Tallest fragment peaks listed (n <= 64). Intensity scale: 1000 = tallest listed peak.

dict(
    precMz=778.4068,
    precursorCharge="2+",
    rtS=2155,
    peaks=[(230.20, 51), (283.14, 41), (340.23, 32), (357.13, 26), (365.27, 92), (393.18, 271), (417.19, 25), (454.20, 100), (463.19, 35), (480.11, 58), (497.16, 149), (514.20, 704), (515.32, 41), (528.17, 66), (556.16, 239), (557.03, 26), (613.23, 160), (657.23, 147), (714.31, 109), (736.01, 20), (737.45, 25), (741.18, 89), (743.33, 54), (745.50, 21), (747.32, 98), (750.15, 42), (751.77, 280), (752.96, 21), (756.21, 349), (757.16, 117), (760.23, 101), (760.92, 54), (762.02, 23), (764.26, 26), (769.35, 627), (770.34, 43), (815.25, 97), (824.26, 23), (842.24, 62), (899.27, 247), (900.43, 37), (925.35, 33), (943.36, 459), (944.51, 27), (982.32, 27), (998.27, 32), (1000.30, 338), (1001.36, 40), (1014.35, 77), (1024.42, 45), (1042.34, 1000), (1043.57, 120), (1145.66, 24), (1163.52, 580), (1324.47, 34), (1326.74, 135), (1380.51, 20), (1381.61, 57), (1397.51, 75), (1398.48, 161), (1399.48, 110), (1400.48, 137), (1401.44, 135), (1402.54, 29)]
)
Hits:
1) [+229.1629]-YYTGTQVPGQGR, 99%
Modifications: a TMT 6/10/11-plex tag on the N-terminus
Elemental formula: C66[13C]4H107N18[15N]O21
Monoisotopic mass: 1554.7993 Da
Explained intensity: 70%
Cleavages seen: 10 of 11
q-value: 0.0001
Protein's organism: Mus musculus
Measured neutral mass: 1554.799 Da
Stretches of unproven order: G9-Q10
Assignments:
a1	365.27
b1	393.18
y4	417.19
y5-NH3	497.16
y5	514.20
y5 isotope	515.32
a2	528.17
b2	556.16
b2 isotope	557.03
y6	613.23
b3	657.23
b4	714.31
y7	741.18
precursor-H2O^2+	769.35
b5	815.25
y8-H2O	824.26
y8	842.24
y9	899.27
y9 isotope	900.43
b6-H2O	925.35
b6	943.36
b6 isotope	944.51
y10-H2O	982.32
y10	1000.30
y10 isotope	1001.36
a7	1014.35
b7-H2O	1024.42
b7	1042.34
y11	1163.52
b10	1324.47
b11	1381.61

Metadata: Sample from Mus musculus. For digestion, trypsin was used. Fragmentation was done with CID. Low-resolution MS/MS; allow 0.5 m/z on fragment masses.